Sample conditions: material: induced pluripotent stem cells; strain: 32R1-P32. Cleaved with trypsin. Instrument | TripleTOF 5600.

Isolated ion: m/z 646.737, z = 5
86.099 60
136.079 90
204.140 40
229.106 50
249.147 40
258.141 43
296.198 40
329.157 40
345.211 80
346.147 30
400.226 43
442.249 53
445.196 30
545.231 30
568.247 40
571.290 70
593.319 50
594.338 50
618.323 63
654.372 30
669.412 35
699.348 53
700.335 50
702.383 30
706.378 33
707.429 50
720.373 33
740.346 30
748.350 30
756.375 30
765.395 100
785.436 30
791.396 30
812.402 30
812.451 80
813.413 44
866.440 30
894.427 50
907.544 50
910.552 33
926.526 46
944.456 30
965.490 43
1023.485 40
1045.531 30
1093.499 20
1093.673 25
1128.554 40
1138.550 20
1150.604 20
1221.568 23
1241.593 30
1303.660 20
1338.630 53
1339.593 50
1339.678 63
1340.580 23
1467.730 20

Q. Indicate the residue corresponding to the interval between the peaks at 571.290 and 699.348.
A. Measured gap 128.058 versus residue mass 128.059: a match to glutamine (Q).

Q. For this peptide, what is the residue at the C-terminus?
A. K, that is, lysine.

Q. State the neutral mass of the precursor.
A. With 1.00728 as the proton mass, (m/z − 1.00728) × 5 = 3228.649 Da.

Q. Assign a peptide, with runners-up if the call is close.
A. GRDLEQILSQYITFVKPAFEEFC[Carbamidomethyl]LPTK [almost certain, 99%]

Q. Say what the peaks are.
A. y6 (765.40), y3 (345.21), b5 (571.29), y5 (618.32), b6 (699.35), b4 (442.25), y11 (1338.63), y7 (894.43), b3 (329.16), y8 (1023.49), y17(2+) (1045.53), y10 (1241.59), b11 (1303.66)

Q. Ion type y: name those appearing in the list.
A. y3, y5, y6, y7, y8, y10, y11 and y17.

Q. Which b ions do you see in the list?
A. b3, b4, b5, b6 and b11.

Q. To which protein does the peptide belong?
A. Uridine-cytidine kinase 2 (UCK2, Q9BZX2), residues 175 to 201.